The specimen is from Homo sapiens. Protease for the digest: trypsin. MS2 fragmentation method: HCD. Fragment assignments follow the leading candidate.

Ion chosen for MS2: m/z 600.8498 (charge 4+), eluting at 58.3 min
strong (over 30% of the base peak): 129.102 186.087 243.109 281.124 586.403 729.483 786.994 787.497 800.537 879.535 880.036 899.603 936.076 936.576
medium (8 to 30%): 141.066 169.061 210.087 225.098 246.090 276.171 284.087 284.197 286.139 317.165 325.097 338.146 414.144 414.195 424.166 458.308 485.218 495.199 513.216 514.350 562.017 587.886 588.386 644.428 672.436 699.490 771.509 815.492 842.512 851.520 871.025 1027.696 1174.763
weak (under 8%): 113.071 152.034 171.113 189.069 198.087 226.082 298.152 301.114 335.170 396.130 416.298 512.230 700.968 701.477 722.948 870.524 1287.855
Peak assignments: 416.298 (y3), 586.403 (y5), 699.490 (y6), 800.537 (y7), 899.603 (y8), 1027.696 (y9), 514.350 (y9^2), 1174.763 (y10), 587.886 (y10^2), 1287.855 (y11), 644.428 (y11^2), 700.968 (y12^2), 729.483 (y13^2), 786.994 (y14^2), 879.535 (y16^2), 936.076 (y17^2), 186.087 (b2), 243.109 (b3), 129.102 (y1-18), 842.512 (y15-17^2), 870.524 (y16-18^2), 871.025 (y16-17^2), 169.061 (b2-17), 225.098 (b3-18), 226.082 (b3-17), 414.144 (b5-17), 512.230 (b6-18), 513.216 (b6-17), 171.113 (int. IG), 189.069 (int. GM), 246.090 (int. GMG), 276.171 (int. FK), 284.197 (int. GLL), 286.139 (int. DGL), 301.114 (int. GQD), 414.195 (int. IGQD), 588.386 (y10^2 M+1), 787.497 (y14^2 M+1), 880.036 (y16^2 M+1), 936.576 (y17^2 M+1)
Sequence: ANGMGVIGQDGLLFKVTLGLIRK
Estimated confidence: very high, 99%
Not ruled out: n/a
Modified residues: none
Elemental formula: C108H186N30O29S
Calculated mass: 2399.3723 Da
Mass error: -0.9 ppm
Bonds covered: 15 of 22
Source protein: Exosome complex component RRP40 (EXOSC3, Q9NQT5)
Organism: Homo sapiens